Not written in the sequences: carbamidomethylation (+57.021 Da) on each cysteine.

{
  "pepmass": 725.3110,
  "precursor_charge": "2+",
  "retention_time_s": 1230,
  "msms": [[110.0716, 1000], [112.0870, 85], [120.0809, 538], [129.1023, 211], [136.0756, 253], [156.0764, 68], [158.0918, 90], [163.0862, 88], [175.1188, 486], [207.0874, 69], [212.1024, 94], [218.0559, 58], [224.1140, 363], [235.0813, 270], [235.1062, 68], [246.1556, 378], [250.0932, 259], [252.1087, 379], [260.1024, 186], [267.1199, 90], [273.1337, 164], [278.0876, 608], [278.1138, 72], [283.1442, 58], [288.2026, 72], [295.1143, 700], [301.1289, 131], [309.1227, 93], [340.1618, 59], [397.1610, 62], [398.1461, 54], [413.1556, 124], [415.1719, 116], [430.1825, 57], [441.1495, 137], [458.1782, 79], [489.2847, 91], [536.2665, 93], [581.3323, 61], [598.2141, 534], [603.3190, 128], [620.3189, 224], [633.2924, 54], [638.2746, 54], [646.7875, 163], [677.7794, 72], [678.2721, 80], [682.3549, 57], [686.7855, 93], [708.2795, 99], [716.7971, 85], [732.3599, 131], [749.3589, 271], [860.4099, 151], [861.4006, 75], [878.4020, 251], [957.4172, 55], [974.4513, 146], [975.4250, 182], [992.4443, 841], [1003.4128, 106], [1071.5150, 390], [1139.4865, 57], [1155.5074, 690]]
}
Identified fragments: imm(H) at 110.0716, y8 at 992.4443, b2 at 295.1143, y9 at 1155.5074, b2-NH3 at 278.0876, y1 at 175.1188, y6 at 749.3589, imm(Y) at 136.0756, y7 at 878.4020, y5 at 620.3189, y8-NH3 at 975.4250, internal HY-CO at 273.1337, y10 2+ at 646.7875, b3-NH3 at 441.1495, internal HY at 301.1289, internal HYN at 415.1719, y1-NH3 at 158.0918, a2 at 267.1199, imm(R-NH3) at 112.0870, precursor-NH3 2+ at 716.7971, b3 at 458.1782, internal YN at 278.1138, y2 at 288.2026, a3 at 430.1825, y10-NH3 2+ at 638.2746
Candidates: {"(carb)-NHYNEEMSNLR": 0.99}
Elemental formula: C58H88N20O22S
Theoretical neutral mass: 1448.6103 Da
Precursor error: -2.0 ppm
Matched intensity: 54%

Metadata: Sample source (organism): Homo sapiens. Sample details: material: lung tissue; clinical group: lung squamous cell carcinoma tumor; method: label-free LC-MS/MS, Q Exactive, basic reversed-phase fractionation; fraction: bRPLC fraction 12. Digestion of the proteins employed trypsin. Fragmentation method: HCD.